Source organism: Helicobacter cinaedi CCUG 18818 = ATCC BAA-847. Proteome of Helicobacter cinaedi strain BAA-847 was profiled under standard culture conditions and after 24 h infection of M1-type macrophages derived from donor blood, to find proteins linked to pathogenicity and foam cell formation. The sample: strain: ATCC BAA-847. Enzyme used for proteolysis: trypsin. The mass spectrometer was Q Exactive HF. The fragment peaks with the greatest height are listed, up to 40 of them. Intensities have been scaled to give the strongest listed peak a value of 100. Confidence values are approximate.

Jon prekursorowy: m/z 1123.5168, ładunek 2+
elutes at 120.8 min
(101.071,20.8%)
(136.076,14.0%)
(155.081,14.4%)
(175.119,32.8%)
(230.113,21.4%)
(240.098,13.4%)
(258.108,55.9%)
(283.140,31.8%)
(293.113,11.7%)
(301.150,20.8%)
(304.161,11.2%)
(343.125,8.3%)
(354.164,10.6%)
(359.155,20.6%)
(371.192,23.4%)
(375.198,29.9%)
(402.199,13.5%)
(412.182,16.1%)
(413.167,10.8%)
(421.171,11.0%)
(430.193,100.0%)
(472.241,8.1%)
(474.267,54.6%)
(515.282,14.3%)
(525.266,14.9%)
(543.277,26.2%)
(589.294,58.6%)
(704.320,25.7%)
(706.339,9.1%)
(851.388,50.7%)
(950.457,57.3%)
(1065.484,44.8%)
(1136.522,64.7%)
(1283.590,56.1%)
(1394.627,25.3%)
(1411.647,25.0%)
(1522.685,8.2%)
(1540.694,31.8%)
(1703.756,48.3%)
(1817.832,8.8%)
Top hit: ATQEIYEQFADVFDDVAER [confident, 99%]
Chemical formula: C99H144N24O36; Monoisotopic mass: 2245.0175 Da; Error: +0.7 ppm; Protein: Ferritin-like protein (napA, A0AAI8MLH8); Position in protein: 40-58; Taxon: Helicobacter cinaedi; Observed mass: 2245.019 Da; Order taken from the database: A1-Q3
What each peak is: 175.119 is y1; 304.161 is y2; 375.198 is y3; 474.267 is y4; 589.294 is y5; 704.320 is y6; 851.388 is y7; 950.457 is y8; 1065.484 is y9; 1136.522 is y10; 1283.590 is y11; 1411.647 is y12; 1540.694 is y13; 1703.756 is y14; 301.150 is b3; 430.193 is b4; 543.277 is b5; 706.339 is b6; 1394.627 is y12-NH3; 1522.685 is y13-H2O; 155.081 is b2-H2O; 283.140 is b3-H2O; 412.182 is b4-H2O; 413.167 is b4-NH3; 525.266 is b5-H2O; 402.199 is a4; 515.282 is a5; 230.113 is int TQ; 240.098 is int QE-H2O; 258.108 is int QE; 293.113 is int YE; 359.155 is int TQE; 371.192 is int QEI; 421.171 is int YEQ; 472.241 is int TQEI; 101.071 is imm Q; 136.076 is imm Y